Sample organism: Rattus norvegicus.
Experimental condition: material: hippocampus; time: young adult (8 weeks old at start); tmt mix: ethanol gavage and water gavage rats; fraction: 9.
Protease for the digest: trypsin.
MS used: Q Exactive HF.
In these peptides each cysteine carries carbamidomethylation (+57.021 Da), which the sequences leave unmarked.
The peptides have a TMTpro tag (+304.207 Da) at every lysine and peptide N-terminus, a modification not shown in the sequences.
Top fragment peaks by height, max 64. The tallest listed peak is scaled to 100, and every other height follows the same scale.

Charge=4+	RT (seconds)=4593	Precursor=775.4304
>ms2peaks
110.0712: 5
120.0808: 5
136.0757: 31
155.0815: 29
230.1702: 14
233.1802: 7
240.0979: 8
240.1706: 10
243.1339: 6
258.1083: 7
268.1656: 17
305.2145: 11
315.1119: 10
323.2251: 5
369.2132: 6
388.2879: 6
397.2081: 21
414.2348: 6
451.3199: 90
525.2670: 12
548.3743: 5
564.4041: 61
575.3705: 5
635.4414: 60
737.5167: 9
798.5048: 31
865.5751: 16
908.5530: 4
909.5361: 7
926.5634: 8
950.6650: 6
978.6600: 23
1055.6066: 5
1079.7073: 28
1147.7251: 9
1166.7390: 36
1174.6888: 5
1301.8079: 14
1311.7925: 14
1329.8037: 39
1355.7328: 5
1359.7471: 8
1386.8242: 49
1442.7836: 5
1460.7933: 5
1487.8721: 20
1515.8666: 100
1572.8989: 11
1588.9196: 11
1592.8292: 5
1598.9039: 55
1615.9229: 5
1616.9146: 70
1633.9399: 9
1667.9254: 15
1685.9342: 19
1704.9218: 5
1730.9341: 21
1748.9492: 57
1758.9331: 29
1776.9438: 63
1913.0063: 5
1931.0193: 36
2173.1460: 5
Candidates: {"KQITSYGETCPGLEQYAIK": "confident"}
Modifications: only the fixed ones | Monoisotopic mass: 3097.6940 Da | Error: -0.5 ppm | Matched intensity: 84% | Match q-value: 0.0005 | Organism: Rattus norvegicus | Termini: one end was not made by the enzyme | Residues the ladder does not order: P11-G12
Assignments: 451.32 y1, 564.40 y2, 635.44 y3, 798.50 y4, 926.56 y5, 1055.61 y6, 737.52 b1, 865.58 b2, 978.66 b3, 1079.71 b4, 1166.74 b5, 1329.80 b6, 1386.82 b7, 1515.87 b8, 1616.91 b9, 1776.94 b10, 1931.02 b12, 2173.15 b14, 909.54 y5-NH3, 1311.79 b6-H2O, 1598.90 b9-H2O, 1758.93 b10-H2O, 1913.01 b12-H2O, 950.67 a3, 1301.81 a6, 1487.87 a8, 1588.92 a9, 1748.95 a10, 155.08 internal PG, 240.10 internal EQ-H2O, 243.13 internal LE, 258.11 internal EQ, 268.17 internal PGL, 315.11 internal CPG, 397.21 internal PGLE, 525.27 internal PGLEQ, 136.08 Y immonium, 305.21 tag ion